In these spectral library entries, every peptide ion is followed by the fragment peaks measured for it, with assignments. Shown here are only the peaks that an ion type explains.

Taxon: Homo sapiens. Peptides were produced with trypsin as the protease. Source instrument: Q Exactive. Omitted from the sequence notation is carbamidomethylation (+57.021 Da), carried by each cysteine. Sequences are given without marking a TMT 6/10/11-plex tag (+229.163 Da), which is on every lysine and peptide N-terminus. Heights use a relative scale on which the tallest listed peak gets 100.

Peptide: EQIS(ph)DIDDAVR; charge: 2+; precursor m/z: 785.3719
143.118, 10 <int. AV-CO>
158.092, 24 <y_1-NH3>
171.112, 8 <int. AV>
175.119, 90 <y_1>
230.170, 89 <tag ion>
257.161, 16 <y_2-NH3>
274.187, 8 <y_2>
302.098, 8 <int. DDA>
331.217, 29 <a_1>
345.224, 100 <y_3>
359.212, 49 <b_1>
459.277, 14 <a_2>
460.251, 63 <y_4>
487.271, 56 <b_2>
572.360, 10 <a_3>
600.355, 17 <b_3>
688.357, 39 <y_6>
736.382, 71 <p-H3PO4++>
803.388, 8 <y_7>
872.414, 16 <y_8-H3PO4>
985.492, 12 <y_9-H3PO4>
1012.512, 19 <b_7-H3PO4>
1127.542, 32 <b_8-H3PO4>
1198.577, 14 <b_9-H3PO4>
P(correct): 0.99

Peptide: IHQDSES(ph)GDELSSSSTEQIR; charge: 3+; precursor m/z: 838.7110
110.071, 17 <immonium H>
157.060, 7 <int. SS-H2O>
158.092, 14 <y_1-NH3>
175.071, 7 <int. SS>
175.119, 53 <y_1>
230.170, 59 <tag ion>
240.097, 8 <int. EQ-H2O>
244.092, 8 <int. QD>
245.076, 9 <int. DE>
258.108, 7 <int. EQ>
271.176, 7 <y_2-NH3>
304.689, 18 <b_3++>
315.259, 26 <a_1>
343.254, 47 <b_1>
353.689, 10 <b_4-NH3++>
362.202, 40 <b_4++>
396.714, 10 <b_5-H2O++>
399.234, 8 <y_3-NH3>
405.718, 15 <b_5++>
416.261, 22 <y_3>
452.317, 13 <a_2>
480.312, 73 <b_2>
504.750, 16 <b_7-H3PO4++>
533.262, 7 <b_8-H3PO4++>
545.304, 7 <y_4>
590.774, 100 <b_9-H3PO4++>
608.370, 26 <b_3>
646.352, 15 <y_5>
655.295, 21 <b_10-H3PO4++>
723.397, 65 <b_4>
733.382, 25 <y_6>
792.418, 7 <b_5-H2O>
810.430, 16 <b_5>
820.415, 28 <y_7>
907.446, 41 <y_8>
976.469, 8 <y_9-H2O>
977.458, 8 <y_9-NH3>
994.477, 91 <y_9>
1107.560, 27 <y_10>
1180.541, 12 <b_9-H3PO4>
1236.606, 7 <y_11>
P(correct): 0.95

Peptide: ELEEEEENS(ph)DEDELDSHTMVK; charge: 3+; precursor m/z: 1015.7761
110.071, 100 <immonium H>
225.098, 25 <int. SH>
230.170, 86 <tag ion>
239.113, 12 <int. HT>
245.076, 24 <int. DE>
331.217, 17 <a_1>
359.212, 43 <b_1>
376.275, 97 <y_1>
413.744, 18 <y_5-H2O++>
422.750, 10 <y_5++>
444.301, 15 <a_2>
457.258, 16 <y_6-H2O++>
472.297, 27 <b_2>
475.344, 48 <y_2>
573.340, 9 <a_3>
601.339, 40 <b_3>
606.384, 61 <y_3>
689.421, 12 <y_4-H2O>
702.389, 11 <a_4>
707.431, 88 <y_4>
730.379, 48 <b_4>
831.424, 13 <a_5>
844.492, 16 <y_5>
859.418, 43 <b_5>
931.524, 18 <y_6>
960.467, 9 <a_6>
988.462, 58 <b_6>
1046.552, 20 <y_7>
1117.510, 34 <b_7>
1231.560, 15 <b_8>
P(correct): 0.98

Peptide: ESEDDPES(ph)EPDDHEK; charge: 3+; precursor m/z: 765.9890
110.071, 20 <immonium H>
199.071, 4 <int. SE-H2O>
199.107, 2 <int. PE-CO>
209.092, 3 <int. PE-H2O>
213.086, 3 <int. DP>
217.081, 2 <int. SE>
225.097, 3 <int. DH-CO>
227.101, 4 <int. PE>
230.169, 30 <tag ion>
253.092, 5 <int. DH>
267.108, 3 <int. HE>
321.691, 17 <y_3++>
328.112, 7 <int. DDP>
331.217, 7 <a_1>
359.211, 14 <b_1>
370.199, 3 <y_4-H2O++>
376.274, 33 <y_1>
379.204, 7 <y_4++>
436.717, 5 <y_5++>
446.243, 6 <b_2>
465.171, 3 <int. PDDH>
476.239, 3 <y_6-H2O++>
485.244, 16 <y_6++>
487.306, 5 <y_2-H2O>
505.317, 41 <y_2>
540.762, 2 <y_7-H2O++>
547.292, 4 <a_3>
575.285, 10 <b_3>
584.275, 8 <y_8-H3PO4++>
594.214, 3 <int. PDDHE>
642.375, 25 <y_3>
690.312, 31 <b_4>
697.323, 11 <y_10-H3PO4++>
757.401, 9 <y_4>
787.328, 8 <b_5-H2O>
805.338, 100 <b_5>
872.425, 6 <y_5>
951.470, 2 <y_6-H2O>
969.480, 16 <y_6>
1031.430, 3 <b_7>
1100.451, 3 <b_8-H3PO4>
1229.498, 4 <b_9-H3PO4>
P(correct): 0.99

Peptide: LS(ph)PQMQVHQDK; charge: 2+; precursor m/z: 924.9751
110.071, 22 <immonium H>
226.118, 6 <int. PQ>
230.170, 100 <tag ion>
315.259, 16 <a_1>
343.253, 17 <b_1>
357.158, 3 <int. PQM>
376.275, 40 <y_1>
381.152, 4 <int. HQD>
412.275, 45 <b_2-H3PO4>
485.216, 4 <int. PQMQ>
491.301, 11 <y_2>
601.352, 3 <y_3-H2O>
602.335, 3 <y_3-NH3>
619.362, 16 <y_3>
756.419, 20 <y_4>
768.426, 6 <b_5-H3PO4>
855.487, 7 <y_5>
875.983, 9 <p-H3PO4++>
896.484, 11 <b_6-H3PO4>
983.547, 3 <y_6>
995.549, 9 <b_7-H3PO4>
1114.589, 5 <y_7>
1132.609, 4 <b_8-H3PO4>
1339.690, 9 <y_9>
1375.698, 5 <b_10-H3PO4>
P(correct): 0.99